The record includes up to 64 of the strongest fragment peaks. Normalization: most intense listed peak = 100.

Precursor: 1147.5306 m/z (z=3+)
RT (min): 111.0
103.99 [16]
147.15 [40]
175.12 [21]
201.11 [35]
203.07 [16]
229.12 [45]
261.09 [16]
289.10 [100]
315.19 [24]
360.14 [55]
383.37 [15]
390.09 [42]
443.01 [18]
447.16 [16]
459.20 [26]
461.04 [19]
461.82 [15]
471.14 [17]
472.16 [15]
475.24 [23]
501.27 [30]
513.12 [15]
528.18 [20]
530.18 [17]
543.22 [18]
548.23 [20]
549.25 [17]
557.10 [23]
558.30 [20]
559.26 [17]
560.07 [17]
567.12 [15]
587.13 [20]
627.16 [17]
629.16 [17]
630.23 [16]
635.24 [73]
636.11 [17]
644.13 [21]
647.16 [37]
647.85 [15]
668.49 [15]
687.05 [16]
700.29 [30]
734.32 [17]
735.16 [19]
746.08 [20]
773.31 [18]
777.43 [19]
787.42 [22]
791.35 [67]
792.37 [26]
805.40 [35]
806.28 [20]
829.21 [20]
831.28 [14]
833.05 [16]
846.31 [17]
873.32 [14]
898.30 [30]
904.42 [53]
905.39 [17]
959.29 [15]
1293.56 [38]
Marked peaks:
ion	m/z
y1	175.12
y3	289.10
y5	461.04
y6	548.23
y7	635.24
y8	734.32
y9	791.35
y10	904.42
y13	1293.56
b2	229.12
b3	360.14
b4	459.20
b8	805.40
b10	959.29
y6-H2O	530.18
y9-H2O	773.31
b7-H2O	700.29
b8-H2O	787.42
a2	201.11
b6 or y13 2+	647.16
Imm-M	103.99
y7 M+1	636.11
y9 M+1	792.37
b8 M+1	806.28
y10 M+1	905.39
Top candidate: DLMVTSASPGDSEAGGGTSVISQPYELGVSSGDGGR (strong)
Mods: none; Precursor mass error: +0.4 ppm; Intensity explained: 53%; Bonds covered: 14 of 35; Protein's organism: Mus musculus; Precursor neutral mass: 3439.570 Da

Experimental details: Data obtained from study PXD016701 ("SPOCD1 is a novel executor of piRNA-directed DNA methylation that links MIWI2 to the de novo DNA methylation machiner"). The origin of the sample is Mus musculus. Proteolytic enzyme: trypsin. Acquired on Orbitrap Fusion Lumos with HCD. Fragment m/z values are accurate only to about 0.5.